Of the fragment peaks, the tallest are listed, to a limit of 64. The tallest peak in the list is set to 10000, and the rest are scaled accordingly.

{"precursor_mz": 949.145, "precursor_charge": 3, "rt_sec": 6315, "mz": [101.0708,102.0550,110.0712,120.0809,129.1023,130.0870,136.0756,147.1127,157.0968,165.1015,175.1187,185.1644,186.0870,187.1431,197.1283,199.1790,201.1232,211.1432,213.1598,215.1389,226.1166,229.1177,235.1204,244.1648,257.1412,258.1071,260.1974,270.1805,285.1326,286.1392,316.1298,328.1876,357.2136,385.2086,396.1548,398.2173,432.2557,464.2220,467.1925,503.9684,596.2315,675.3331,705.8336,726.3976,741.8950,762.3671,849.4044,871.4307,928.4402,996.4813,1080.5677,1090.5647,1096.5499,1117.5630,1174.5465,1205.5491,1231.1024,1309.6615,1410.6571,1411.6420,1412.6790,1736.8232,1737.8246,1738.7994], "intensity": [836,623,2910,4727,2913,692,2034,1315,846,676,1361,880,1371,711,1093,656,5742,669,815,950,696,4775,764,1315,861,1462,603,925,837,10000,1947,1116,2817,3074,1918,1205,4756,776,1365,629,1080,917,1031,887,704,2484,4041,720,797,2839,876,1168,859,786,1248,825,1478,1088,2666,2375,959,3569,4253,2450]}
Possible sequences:
- DLGVLDVIFHPTQPW[Dioxidation]VFSSGADGTVR	40%
- other	60%
Neutral mass: 2844.413 Da
Marked peaks:
Imm-Q 101.0708
Imm-H 110.0712
Imm-F 120.0809
internal GV-CO 129.1023
internal GV 157.0968
y1 175.1187
internal VL-CO 185.1644
a2 201.1232
internal VL 213.1598
internal QP 226.1166
b2 229.1177
internal HP 235.1204
internal FH-CO 257.1412
internal LGV 270.1805
internal FH 285.1326
b3 286.1392
internal PW[Dioxidation] 316.1298
internal VLD 328.1876
a4 357.2136
b4 385.2086
internal IFH 398.2173
y4 432.2557
internal HPTQ 464.2220
y7 675.3331
y13^2 705.8336
y8 762.3671
y9 849.4044
y17-H2O^2 928.4402
y10 996.4813
y22^2 1231.1024
y13 1410.6571
y16 1736.8232
y16 M+1 1737.8246

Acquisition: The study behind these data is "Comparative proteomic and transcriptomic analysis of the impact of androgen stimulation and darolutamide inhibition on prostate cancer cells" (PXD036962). The material is from Homo sapiens. The sample: strain: VCaP; material: prostate cancer cell line. The proteins were cleaved with trypsin. Note that the data were acquired on Q Exactive Plus with HCD fragmentation.